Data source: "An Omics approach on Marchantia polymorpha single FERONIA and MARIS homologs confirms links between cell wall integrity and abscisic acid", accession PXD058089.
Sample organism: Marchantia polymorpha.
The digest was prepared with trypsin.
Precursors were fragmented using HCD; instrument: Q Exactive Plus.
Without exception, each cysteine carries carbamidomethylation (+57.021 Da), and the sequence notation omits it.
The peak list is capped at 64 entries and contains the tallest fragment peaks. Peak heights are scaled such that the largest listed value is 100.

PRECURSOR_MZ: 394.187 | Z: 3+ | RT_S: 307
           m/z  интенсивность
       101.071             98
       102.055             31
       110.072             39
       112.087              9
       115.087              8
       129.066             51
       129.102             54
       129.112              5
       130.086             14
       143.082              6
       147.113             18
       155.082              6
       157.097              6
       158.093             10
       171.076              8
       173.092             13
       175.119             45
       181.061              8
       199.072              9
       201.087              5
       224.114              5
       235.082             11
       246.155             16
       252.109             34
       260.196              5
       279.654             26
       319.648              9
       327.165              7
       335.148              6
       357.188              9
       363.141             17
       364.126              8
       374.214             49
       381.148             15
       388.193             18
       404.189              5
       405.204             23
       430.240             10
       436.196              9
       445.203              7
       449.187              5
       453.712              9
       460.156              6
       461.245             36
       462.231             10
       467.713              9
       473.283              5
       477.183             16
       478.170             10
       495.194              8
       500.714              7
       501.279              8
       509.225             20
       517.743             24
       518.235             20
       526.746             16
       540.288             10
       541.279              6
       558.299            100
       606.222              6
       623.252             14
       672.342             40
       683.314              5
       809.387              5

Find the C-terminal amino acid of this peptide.
Arginine (R).

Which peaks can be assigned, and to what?
y1 (175.119), y2 (246.155), y3 (374.214), y4 (461.245), y5 (558.299), y5++ (279.654), y6 (672.342), y7++ (405.204), y9++ (526.746), b2 (129.066), b6 (623.252), y1-NH3 (158.093), y3-NH3 (357.188), y5-H2O (540.288), y8-NH3++ (453.712), y9-H2O++ (517.743), y9-NH3++ (518.235), b6-NH3 (606.222), a2 (101.071), int(AE-CO) (173.092), int(AE) (201.087), int(NH-CO) (224.114), int(NH) (252.109), int(ENH-H2O) (363.141), int(ENH) (381.148), int(HNPS) (436.196), int(ENHN) (495.194), immonium E (102.055), immonium H (110.072), immonium R-NH3 (112.087), immonium R (129.112)

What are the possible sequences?
- GAENHNPSQAR	99%